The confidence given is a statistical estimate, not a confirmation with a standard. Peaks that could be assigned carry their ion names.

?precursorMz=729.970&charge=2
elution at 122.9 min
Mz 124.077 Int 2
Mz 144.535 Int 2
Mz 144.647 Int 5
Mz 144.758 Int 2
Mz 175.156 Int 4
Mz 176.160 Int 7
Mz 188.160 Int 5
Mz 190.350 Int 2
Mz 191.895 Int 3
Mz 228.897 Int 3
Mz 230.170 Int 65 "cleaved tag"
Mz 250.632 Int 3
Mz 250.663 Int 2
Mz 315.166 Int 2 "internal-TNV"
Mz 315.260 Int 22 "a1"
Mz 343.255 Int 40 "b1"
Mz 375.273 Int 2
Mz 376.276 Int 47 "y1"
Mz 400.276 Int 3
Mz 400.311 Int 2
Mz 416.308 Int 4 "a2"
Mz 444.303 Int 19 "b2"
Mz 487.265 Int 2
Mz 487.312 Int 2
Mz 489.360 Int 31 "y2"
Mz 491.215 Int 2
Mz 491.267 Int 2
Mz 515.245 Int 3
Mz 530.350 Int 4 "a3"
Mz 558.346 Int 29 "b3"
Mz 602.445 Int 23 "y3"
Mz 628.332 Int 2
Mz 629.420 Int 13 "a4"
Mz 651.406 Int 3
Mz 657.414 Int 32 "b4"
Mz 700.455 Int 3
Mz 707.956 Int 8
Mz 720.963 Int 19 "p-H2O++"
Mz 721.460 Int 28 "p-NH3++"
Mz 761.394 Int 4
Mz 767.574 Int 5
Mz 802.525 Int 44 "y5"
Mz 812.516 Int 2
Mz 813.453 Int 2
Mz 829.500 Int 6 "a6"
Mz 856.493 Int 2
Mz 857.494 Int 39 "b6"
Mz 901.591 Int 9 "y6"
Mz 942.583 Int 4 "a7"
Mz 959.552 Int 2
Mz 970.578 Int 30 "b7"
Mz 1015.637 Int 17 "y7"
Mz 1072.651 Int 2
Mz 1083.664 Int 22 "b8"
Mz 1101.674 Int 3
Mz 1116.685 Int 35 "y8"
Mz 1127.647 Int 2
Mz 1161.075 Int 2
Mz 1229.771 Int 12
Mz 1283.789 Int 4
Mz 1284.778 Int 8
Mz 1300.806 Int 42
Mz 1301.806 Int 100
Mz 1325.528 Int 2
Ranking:
#1 [+229.1629]-LTNVAEIIK[+229.1629] - confident, 99%
Explained intensity: 69%; Backbone bonds with an ion: 7 of 8; Neutral mass: 1457.925 Da; Order not shown by the fragments: A5-E6

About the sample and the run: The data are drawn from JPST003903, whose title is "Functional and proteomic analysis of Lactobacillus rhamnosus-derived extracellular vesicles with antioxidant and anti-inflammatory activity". This sample is of Lacticaseibacillus rhamnosus origin. Conditions of this sample: strain: BS-Pro-8 (KCTC 15876BP); material: bacterial vesicles (extracellular vesicles and cell-derived vesicles, pooled); method: TMT 6-plex, nano-LC C18, Orbitrap Exploris 480; tmt channels: extracellular vesicles and cell-derived vesicles. The proteins underwent trypsin digestion. Fragmentation by HCD.